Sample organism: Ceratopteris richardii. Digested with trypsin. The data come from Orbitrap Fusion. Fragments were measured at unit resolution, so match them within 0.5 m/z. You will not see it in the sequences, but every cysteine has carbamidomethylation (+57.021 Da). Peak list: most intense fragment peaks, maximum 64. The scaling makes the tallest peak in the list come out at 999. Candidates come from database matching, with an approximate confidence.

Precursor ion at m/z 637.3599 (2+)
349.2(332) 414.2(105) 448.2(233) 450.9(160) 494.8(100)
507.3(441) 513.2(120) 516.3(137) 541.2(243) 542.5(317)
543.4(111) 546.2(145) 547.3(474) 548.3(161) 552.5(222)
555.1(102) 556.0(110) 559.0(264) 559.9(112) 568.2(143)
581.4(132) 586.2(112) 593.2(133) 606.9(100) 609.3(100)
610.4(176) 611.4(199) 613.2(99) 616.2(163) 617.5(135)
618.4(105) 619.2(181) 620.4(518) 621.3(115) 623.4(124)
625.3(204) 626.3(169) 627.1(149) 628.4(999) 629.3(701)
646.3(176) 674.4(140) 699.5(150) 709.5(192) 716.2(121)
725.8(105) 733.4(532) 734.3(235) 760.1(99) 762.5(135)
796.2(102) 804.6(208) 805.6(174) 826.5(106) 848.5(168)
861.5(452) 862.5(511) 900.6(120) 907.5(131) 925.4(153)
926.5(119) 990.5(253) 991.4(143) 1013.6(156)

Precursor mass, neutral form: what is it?
The m/z less the proton mass (1.00728), all multiplied by 2, is 1272.705 Da.

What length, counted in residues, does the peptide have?
13 residues long.

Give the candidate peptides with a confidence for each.
LGLEGASVVVSSR, firm

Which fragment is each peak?
349.2 (y(3)), 448.2 (y(4)), 547.3 (y(5)), 548.3 (y(5) isotope), 552.5 (y(11)++), 610.4 (b(7)-H2O), 628.4 (prec-H2O++), 646.3 (y(6)), 733.4 (y(7)), 734.3 (y(7) isotope), 804.6 (y(8)), 826.5 (b(9)), 861.5 (y(9)), 907.5 (b(10)-H2O), 990.5 (y(10)), 991.4 (y(10) isotope)

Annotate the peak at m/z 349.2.
m/z 349.2 is due to y(3), that is, the last 3 residues (SSR), charge 1+.

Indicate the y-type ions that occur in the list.
y3, y4, y5, y6, y7, y8, y9, y10 and y11.

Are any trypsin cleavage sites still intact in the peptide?
None.

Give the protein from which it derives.
Tropinone reductase-like 3 (KP509_07G007400, A0A8T2UF09), residues 32 to 44.